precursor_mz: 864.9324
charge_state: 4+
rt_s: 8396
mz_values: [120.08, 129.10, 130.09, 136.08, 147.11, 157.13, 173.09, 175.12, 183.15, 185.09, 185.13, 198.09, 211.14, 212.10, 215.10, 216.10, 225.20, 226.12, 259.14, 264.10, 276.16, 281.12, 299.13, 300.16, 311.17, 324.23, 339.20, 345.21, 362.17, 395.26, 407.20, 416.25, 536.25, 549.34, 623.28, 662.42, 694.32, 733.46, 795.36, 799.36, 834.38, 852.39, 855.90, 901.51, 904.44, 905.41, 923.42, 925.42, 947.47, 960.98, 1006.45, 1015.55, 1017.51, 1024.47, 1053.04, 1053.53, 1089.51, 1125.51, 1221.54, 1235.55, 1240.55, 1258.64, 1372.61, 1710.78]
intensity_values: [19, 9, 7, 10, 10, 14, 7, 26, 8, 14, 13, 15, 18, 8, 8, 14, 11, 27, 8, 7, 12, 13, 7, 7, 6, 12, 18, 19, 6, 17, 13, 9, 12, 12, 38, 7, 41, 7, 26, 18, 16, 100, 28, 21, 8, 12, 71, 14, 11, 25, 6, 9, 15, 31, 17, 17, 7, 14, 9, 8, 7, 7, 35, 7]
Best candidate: IADYEGVDRSEHPQLPLIAINTTAGTASEMTR (confidence 0.99)
Modifications: none; Backbone bonds with an ion: 21 of 31; Protein match: Probable alcohol dehydrogenase (PMI0657, B4ESZ6); Residues: 117-148
Fragment annotation: y1 +R = 175.12 | y2 +T = 276.16 | y3 +M = 407.20 | y4 +E = 536.25 | y5 +S = 623.28 | y6 +A = 694.32 | y7 +T = 795.36 | y8 +G = 852.39 | y9 +A = 923.42 | y10 +T = 1024.47 | y11 +T = 1125.51 | b2 +IA = 185.13 | b3 +D = 300.16 | b11 = 1235.55 | b12 +H = 1372.61 | b14++ +PQ = 799.36 | b15 +L = 1710.78 | b15++ = 855.90 | b16++ +P = 904.44 | b17++ +L = 960.98 | b18++ +I = 1017.51 | b19++ +A = 1053.04 | y2-NH3 = 259.14 | y8-H2O = 834.38 | y9-H2O = 905.41 | y10-H2O = 1006.45 | y12-H2O = 1221.54 | b23-H2O++ = 1258.64 | a2 = 157.13 | int TA = 173.09 | int LP-CO = 183.15 | int NT-H2O = 198.09 | int LP = 211.14 | int VD = 215.10 | int NT = 216.10 | int PQ = 226.12 | int LPL = 324.23 | int PQL = 339.20 | int PLIA = 395.26 | int PQLPL = 549.34 | int PQLPLI = 662.42 | Imm-Y = 136.08
Likely interfering peptide: SGEPTGWNPFQLAPTK (2+, m/z 865.43): y1 = 147.11 | y3 = 345.21 | y4 = 416.25 | y8 = 901.51 | y9 = 1015.55

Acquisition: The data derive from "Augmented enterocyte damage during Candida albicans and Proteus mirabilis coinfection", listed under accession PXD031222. Species in the dataset: Candida albicans and Proteus mirabilis HI4320. Conditions of this sample: strain: HI4320; medium: KBM cell culture medium; treatment: none (unconditioned medium); time: 5 h. The digesting enzyme was trypsin. Acquisition instrument: Q Exactive HF.